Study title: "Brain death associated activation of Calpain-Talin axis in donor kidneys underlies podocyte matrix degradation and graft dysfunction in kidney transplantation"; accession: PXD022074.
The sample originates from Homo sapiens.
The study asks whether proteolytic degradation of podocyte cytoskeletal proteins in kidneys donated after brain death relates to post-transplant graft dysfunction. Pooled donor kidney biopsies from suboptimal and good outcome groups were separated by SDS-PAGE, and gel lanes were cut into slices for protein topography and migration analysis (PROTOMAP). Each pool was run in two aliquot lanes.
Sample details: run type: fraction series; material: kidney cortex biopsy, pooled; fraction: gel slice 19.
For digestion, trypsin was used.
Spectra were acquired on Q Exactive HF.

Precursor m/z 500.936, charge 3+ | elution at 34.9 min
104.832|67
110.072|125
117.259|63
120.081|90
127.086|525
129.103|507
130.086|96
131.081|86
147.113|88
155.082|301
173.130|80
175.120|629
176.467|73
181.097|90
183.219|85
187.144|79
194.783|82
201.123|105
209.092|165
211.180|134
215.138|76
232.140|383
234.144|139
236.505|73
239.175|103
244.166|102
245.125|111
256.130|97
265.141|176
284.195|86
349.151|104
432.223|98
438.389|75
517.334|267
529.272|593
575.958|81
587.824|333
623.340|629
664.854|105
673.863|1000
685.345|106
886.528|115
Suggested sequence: GPTATAR(me)FGVPAEGR (moderate, 80%)
Matched peaks: 120.081 imm. F | 127.086 a_2 | 155.082 b_2 | 175.120 y_1 | 181.097 y_3 2+ | 232.140 y_2 | 256.130 b_3 | 265.141 y_5 2+ | 432.223 y_4 | 529.272 y_5 | 587.824 y_11 2+ | 623.340 y_12 2+ | 664.854 y_13-H2O 2+ | 673.863 y_13 2+